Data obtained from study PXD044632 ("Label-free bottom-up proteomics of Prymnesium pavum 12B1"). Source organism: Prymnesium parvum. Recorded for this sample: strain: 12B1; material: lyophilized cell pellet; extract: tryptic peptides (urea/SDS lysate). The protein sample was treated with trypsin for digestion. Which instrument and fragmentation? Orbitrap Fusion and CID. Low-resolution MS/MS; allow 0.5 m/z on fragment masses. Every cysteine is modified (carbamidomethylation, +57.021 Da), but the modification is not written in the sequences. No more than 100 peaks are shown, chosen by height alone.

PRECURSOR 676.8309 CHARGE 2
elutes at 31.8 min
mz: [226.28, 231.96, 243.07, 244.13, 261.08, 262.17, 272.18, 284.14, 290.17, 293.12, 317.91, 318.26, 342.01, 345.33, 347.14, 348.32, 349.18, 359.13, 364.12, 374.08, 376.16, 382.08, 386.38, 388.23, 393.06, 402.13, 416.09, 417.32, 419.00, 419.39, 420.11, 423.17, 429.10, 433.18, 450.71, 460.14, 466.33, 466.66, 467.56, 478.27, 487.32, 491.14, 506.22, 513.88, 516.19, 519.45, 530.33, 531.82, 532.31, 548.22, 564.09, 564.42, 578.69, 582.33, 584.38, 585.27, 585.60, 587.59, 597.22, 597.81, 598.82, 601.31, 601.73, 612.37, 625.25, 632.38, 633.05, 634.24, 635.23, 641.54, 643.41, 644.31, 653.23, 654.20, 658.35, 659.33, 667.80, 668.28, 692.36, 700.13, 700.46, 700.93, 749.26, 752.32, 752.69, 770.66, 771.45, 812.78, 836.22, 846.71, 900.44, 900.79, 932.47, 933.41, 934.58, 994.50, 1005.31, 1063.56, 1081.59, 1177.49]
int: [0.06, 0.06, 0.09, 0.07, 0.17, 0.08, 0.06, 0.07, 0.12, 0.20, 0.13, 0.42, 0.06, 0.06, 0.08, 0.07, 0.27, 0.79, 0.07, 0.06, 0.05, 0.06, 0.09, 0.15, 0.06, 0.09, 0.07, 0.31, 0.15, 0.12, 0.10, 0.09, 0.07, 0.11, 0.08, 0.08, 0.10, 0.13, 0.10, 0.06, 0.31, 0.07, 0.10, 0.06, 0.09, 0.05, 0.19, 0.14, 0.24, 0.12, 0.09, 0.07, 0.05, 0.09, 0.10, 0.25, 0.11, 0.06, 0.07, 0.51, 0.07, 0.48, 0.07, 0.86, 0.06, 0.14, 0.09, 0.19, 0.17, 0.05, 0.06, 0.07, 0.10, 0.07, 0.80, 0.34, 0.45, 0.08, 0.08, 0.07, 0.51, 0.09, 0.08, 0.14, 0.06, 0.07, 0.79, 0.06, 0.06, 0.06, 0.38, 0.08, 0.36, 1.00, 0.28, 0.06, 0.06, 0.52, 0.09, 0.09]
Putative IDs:
1) SAMYEAVNKPSR (99%)
Backbone bonds with an ion: 8 of 11; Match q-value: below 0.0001; Species: Prymnesium parvum; Precursor neutral mass: 1351.647 Da; Order not shown by the fragments: S1-A2, P10-R12
Explained peaks:
| m/z | ion |
|---|---|
| 272.18 | b3-H2O+ |
| 290.17 | b3+ |
| 359.13 | y3+ |
| 386.38 | y7++ |
| 450.71 | y8++ |
| 487.32 | y4+ |
| 532.31 | y9++ |
| 582.33 | b5+ |
| 597.81 | y10++ |
| 601.31 | y5+ |
| 625.25 | a6+ |
| 653.23 | b6+ |
| 667.80 | precursor-H2O++ |
| 700.46 | y6+ |
| 752.32 | b7+ |
| 771.45 | y7+ |
| 900.44 | y8+ |
| 994.50 | b9+ |
| 1063.56 | y9+ |